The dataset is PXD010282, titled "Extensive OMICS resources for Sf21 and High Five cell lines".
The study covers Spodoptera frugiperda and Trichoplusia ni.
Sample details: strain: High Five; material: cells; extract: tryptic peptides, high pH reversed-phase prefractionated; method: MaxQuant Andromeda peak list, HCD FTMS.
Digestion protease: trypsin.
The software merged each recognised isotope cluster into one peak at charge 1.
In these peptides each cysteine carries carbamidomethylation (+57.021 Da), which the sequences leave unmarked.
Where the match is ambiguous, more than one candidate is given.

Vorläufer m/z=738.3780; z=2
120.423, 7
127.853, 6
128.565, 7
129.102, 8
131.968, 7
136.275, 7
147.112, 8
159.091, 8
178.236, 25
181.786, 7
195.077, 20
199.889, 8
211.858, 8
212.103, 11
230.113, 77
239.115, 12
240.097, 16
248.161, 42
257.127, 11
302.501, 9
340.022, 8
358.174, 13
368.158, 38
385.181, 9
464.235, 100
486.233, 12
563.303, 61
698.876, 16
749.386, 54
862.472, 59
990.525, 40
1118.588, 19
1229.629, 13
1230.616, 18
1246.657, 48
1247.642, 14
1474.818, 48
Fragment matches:
ion	m/z
y1	147.112
y2	248.161
y4	464.235
y5	563.303
y6	749.386
y7	862.472
y8	990.525
y9	1118.588
y10	1246.657
b2	230.113
b3	358.174
b4	486.233
y1-H2O	129.102
y10-NH3	1229.629
b2-H2O	212.103
internal QQ	257.127
internal QQQ	385.181
imm. W	159.091
Sequences that fit:
1) TQQQQLWVSETK (confident)
Monoisotopic mass: 1474.7416 Da | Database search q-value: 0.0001 | Measured neutral mass: 1474.741 Da